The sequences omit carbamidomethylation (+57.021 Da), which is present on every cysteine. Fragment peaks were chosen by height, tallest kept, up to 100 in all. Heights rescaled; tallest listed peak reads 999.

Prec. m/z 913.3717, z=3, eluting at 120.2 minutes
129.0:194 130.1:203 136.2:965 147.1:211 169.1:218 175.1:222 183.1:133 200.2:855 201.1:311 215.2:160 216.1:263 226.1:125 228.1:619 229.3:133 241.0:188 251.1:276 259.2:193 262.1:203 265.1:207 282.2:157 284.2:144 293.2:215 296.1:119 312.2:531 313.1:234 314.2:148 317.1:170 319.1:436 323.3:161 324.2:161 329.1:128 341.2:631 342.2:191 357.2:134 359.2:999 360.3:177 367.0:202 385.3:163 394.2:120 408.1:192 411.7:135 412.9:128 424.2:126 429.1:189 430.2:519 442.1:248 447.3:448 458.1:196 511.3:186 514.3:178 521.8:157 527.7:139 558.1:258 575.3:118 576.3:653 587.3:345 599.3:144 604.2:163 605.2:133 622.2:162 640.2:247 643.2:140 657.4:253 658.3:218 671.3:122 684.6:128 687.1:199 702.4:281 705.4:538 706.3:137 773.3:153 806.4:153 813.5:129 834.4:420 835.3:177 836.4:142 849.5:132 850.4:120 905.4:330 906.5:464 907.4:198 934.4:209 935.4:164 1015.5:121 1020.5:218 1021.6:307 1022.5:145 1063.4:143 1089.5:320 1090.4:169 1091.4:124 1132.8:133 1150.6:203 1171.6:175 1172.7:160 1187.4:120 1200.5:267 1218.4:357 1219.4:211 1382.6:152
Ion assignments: {"175.1": "y1", "359.2": "y3", "587.3": "y5", "702.4": "y6", "849.5": "y7", "906.5": "y8", "1021.6": "y9", "511.3": "y9++", "1150.6": "y10", "934.4": "b7", "1063.4": "b8", "341.2": "y3-H2O", "640.2": "b5-H2O", "360.3": "y3 M+1", "907.4": "y8 M+1", "1022.5": "y9 M+1"}
Candidate: EREENFEENS(ph)EDEDGFDLDALR [confident, 98%]
Modifications: phosphorylation on S10; Calculated mass: 2737.0665 Da; Error: +9.8 ppm; Backbone bonds with an ion: 10 of 21; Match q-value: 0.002; Protein match: Protein SDA1 (SDA1, P53313); Precursor neutral mass: 2737.093 Da; Order not fixed by the main ion series: E1-E7, N9-D12, L18-D19, A20-L21

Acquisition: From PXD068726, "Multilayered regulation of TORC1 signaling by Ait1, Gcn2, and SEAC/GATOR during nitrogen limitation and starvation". Species of origin: Saccharomyces cerevisiae. The digesting enzyme was trypsin. MS/MS acquired on Orbitrap Fusion Lumos. Fragment tolerance: 0.5 m/z.